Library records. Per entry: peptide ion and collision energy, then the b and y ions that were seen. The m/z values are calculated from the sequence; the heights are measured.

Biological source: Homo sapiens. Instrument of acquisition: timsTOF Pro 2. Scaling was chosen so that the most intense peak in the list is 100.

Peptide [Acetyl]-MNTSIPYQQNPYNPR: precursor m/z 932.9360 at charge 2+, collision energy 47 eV
386.215	59	y3
389.149	100	b3
646.331	50	y5
760.374	36	y6
888.432	49	y7
1219.541	38	b10
1276.607	57	y10
1389.691	41	y11
1476.723	32	y12

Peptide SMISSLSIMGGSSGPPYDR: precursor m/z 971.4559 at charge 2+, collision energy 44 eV
290.146	57	y2
506.228	57	b5
550.262	78	y4
619.312	55	b6
647.315	45	y5
704.336	44	y6
706.344	25	b7
791.368	39	y7
819.428	48	b8
878.400	60	y8
935.422	53	y9
950.469	57	b9
992.443	100	y10
1007.490	31	b10
1123.484	50	y11
1151.543	26	b12
1323.600	24	y13
1436.684	57	y14
1523.716	12	y15
1610.748	52	y16

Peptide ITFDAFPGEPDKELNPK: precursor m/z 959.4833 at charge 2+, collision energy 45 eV
358.208	51	y3
477.234	77	b4
548.271	100	b5
600.335	19	y5
695.340	98	b6
728.430	87	y6
792.393	39	b7
849.414	43	b8
940.510	29	y8
978.457	39	b9
1126.574	34	y10
1223.627	52	y11
1370.695	68	y12
1441.732	66	y13